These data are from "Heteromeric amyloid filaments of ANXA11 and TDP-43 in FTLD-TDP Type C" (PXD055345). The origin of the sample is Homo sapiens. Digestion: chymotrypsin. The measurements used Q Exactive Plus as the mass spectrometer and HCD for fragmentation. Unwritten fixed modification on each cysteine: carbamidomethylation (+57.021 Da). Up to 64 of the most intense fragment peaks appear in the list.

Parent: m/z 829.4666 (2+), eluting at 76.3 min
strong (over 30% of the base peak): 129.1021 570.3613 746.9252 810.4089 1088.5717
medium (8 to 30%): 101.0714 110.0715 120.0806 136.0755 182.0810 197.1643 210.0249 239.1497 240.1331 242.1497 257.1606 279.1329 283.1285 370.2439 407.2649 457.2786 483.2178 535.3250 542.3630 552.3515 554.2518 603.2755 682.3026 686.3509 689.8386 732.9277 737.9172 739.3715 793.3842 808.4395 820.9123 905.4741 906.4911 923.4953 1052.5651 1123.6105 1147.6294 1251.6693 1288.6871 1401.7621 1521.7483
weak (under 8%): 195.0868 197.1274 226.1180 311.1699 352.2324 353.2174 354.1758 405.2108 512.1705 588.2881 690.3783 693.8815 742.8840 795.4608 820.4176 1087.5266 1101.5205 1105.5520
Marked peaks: y3+ = 407.2649, y4+ = 535.3250, y9+ = 1088.5717, y11+ = 1288.6871, y12+ = 1401.7621, b2+ = 257.1606, b3+ = 370.2439, b4+ = 457.2786, b5+ = 570.3613, b9+ = 1052.5651, b10+ = 1123.6105, b11+ = 1251.6693, b12++ = 690.3783, b13++ = 746.9252, b2-H2O+ = 239.1497, b2-NH3+ = 240.1331, b3-H2O+ = 352.2324, b3-NH3+ = 353.2174, b5-H2O+ = 552.3515, b13-H2O++ = 737.9172, a5+ = 542.3630, int(PQ) = 226.1180, int(QL) = 242.1497, int(PQQ) = 354.1758, int(PQQE) = 483.2178, int(PQQEA) = 554.2518, immonium Q = 101.0714, immonium F = 120.0806
Leading candidate: KQLSLPQQEAQKIF
Posterior probability: 99%
Mods: none
Molecular formula: C75H124N20O22
Matched intensity: 48%
Taxon: Homo sapiens
Residues the ladder does not order: K1-Q2, P6-E9